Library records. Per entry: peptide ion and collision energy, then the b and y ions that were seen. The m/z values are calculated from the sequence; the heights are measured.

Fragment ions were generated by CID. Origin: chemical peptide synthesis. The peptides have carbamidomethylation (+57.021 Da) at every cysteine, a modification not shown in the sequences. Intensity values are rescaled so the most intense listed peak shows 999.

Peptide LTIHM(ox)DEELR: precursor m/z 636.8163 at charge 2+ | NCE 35
```text
288.20   468 "y2"
417.25   94 "y3"
465.28   187 "b4"
473.21   999 "y7^2+"
529.75   843 "y8^2+"
546.29   250 "y4"
580.27   312 "y9^2+"
612.32   125 "b5"
661.32   219 "y5"
727.34   156 "b6"
808.35   500 "y6"
856.39   62 "b7"
945.41   406 "y7"
985.43   375 "b8"
1058.49   94 "y8"
1098.51   94 "b9"
```

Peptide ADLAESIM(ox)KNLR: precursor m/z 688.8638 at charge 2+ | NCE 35
```text
288.20   185 "y2"
300.16   74 "b3"
371.19   111 "b4"
402.25   481 "y3"
439.25   74 "y7^2+"
500.24   185 "b5"
503.77   148 "y8^2+"
530.34   185 "y4"
539.29   222 "y9^2+"
545.27   37 "b10^2+"
587.27   111 "b6"
595.83   999 "y10^2+"
601.81   74 "b11^2+"
653.35   148 "y11^2+"
677.38   111 "y5"
700.35   111 "b7"
790.46   148 "y6"
847.39   74 "b8"
877.49   370 "y7"
975.48   148 "b9"
1006.53   185 "y8"
1077.57   74 "y9"
1089.52   185 "b10"
1202.61   148 "b11"
```

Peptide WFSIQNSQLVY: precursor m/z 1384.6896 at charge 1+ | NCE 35
```text
421.19   10 "b3"
534.27   10 "b4"
662.33   60 "b5"
723.37   30 "y6"
776.37   120 "b6"
851.43   40 "y7"
863.40   50 "b7"
991.46   160 "b8"
1051.54   40 "y9"
1104.55   380 "b9"
1203.62   999 "b10"
```

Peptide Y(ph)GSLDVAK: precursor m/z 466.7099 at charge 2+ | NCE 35
```text
147.11   120 "y1"
216.63   20 "y4^2+"
218.15   420 "y2"
273.17   20 "y5^2+"
301.06   999 "b2"
317.22   220 "y3"
388.09   350 "b3"
432.25   539 "y4"
501.17   70 "b4"
545.33   380 "y5"
616.20   160 "b5"
632.36   460 "y6"
689.38   110 "y7"
715.27   330 "b6"
786.31   380 "b7"
```

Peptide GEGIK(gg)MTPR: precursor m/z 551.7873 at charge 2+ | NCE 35
```text
175.12   40 "y1"
187.07   50 "b2"
244.09   100 "b3"
272.17   410 "y2"
357.18   120 "b4"
373.22   619 "y3"
430.24   180 "y6^2+"
458.76   999 "y7^2+"
464.73   10 "b8^2+"
504.26   629 "y4"
523.28   100 "y8^2+"
599.31   320 "b5"
730.36   230 "b6"
746.40   799 "y5"
831.40   290 "b7"
859.48   30 "y6"
916.50   140 "y7"
928.46   20 "b8"
```

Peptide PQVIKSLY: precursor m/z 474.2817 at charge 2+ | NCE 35
```text
182.08   180 "y1"
226.12   619 "b2"
295.17   60 "y2"
325.19   320 "b3"
327.20   10 "b6^2+"
382.20   20 "y3"
383.74   180 "b7^2+"
425.76   40 "y7^2+"
438.27   310 "b4"
510.29   150 "y4"
566.37   130 "b5"
623.38   430 "y5"
653.40   50 "b6"
722.44   999 "y6"
766.48   270 "b7"
850.50   100 "y7"
```

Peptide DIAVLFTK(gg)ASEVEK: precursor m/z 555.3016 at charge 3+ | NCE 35
```text
229.12   120 "b2"
300.16   50 "b3"
375.22   10 "y3"
399.22   40 "b4"
452.74   40 "y7^2+"
501.78   40 "b8^2+"
503.26   40 "y8^2+"
504.27   30 "y4"
512.31   30 "b5"
537.30   100 "b9^2+"
576.80   90 "y9^2+"
591.30   30 "y5"
633.34   130 "y10^2+"
659.38   40 "b6"
662.34   50 "y6"
682.87   140 "y11^2+"
718.39   999 "y12^2+"
759.40   20 "b13^2+"
760.42   20 "b7"
774.94   10 "y13^2+"
```

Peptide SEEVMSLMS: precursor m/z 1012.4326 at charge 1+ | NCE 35
```text
346.12   10 "b3"
445.19   20 "b4"
568.25   40 "y5"
576.23   70 "b5"
663.27   70 "b6"
667.32   20 "y6"
776.35   519 "b7"
796.36   40 "y7"
907.39   999 "b8"
925.40   20 "y8"
```

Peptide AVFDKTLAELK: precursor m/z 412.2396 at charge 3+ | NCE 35
```text
171.11   70 "b2"
260.20   10 "y2"
388.22   10 "b7^2+"
459.27   20 "y8^2+"
460.28   30 "y4"
532.80   999 "y9^2+"
582.34   10 "y10^2+"
```

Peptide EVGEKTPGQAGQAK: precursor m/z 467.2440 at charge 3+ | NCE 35
```text
229.12   50 "b2"
237.64   60 "y5^2+"
301.67   90 "y6^2+"
371.19   20 "b7^2+"
378.70   190 "y8^2+"
399.70   90 "b8^2+"
403.23   330 "y4"
429.23   70 "y9^2+"
474.27   500 "y5"
493.27   999 "y10^2+"
557.80   50 "y11^2+"
586.31   639 "y12^2+"
602.33   60 "y6"
627.31   60 "b13^2+"
659.35   30 "y7"
756.40   20 "y8"
```